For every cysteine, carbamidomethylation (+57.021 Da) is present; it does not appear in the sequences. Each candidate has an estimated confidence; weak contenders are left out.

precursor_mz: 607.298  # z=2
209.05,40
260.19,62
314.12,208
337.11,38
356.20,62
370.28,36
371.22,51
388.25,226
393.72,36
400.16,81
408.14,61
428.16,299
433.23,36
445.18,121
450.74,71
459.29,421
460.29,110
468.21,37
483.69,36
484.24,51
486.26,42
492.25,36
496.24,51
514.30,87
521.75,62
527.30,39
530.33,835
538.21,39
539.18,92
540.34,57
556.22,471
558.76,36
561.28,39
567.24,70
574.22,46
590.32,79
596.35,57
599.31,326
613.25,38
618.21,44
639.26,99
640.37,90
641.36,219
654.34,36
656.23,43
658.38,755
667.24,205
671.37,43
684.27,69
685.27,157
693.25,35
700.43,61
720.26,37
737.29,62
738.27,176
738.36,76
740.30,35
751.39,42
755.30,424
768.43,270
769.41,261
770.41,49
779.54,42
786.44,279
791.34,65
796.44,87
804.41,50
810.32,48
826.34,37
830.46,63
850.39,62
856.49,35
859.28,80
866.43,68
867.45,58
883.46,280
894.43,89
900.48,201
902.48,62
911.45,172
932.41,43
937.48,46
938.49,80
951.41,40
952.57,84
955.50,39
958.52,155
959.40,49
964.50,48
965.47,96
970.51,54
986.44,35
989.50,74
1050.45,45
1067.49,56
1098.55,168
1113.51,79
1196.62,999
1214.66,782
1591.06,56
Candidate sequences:
* (-17.03)-QMANQQAAQLK, secure
Chemical formula: C50H84N16O17S
Calculated monoisotopic mass: 1212.5921 Da
Explained intensity: 47%
Bonds covered: 9 of 10
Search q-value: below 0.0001
Protein match: Reticulon-like protein (PDIGIT_LOCUS3874, A0A9W4XGI0)
Residues: 267-277
Species: Periconia digitata
Measured neutral mass: 1212.581 Da
Order taken from the database: Q1-M2
Annotation:
260.19 → y(2)
388.25 → y(3)
459.29 → y(4)
530.33 → y(5)
658.38 → y(6)
786.44 → y(7)
393.72 → y(7)++
900.48 → y(8)
450.74 → y(8)++
486.26 → y(9)++
314.12 → b(3)
428.16 → b(4)
556.22 → b(5)
684.27 → b(6)
755.30 → b(7)
826.34 → b(8)
1067.49 → b(10)
371.22 → y(3)-NH3
641.36 → y(6)-NH3
769.41 → y(7)-NH3
883.46 → y(8)-NH3
538.21 → b(5)-H2O
539.18 → b(5)-NH3
667.24 → b(6)-NH3
737.29 → b(7)-H2O
738.27 → b(7)-NH3
1050.45 → b(10)-NH3
400.16 → a(4)

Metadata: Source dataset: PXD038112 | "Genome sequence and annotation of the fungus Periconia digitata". The sample was obtained from Periconia digitata. Sample details: strain: Y3 (CNCM I-4278); material: mycelium. Cleavage enzyme: trypsin. These spectra were measured on timsTOF Pro.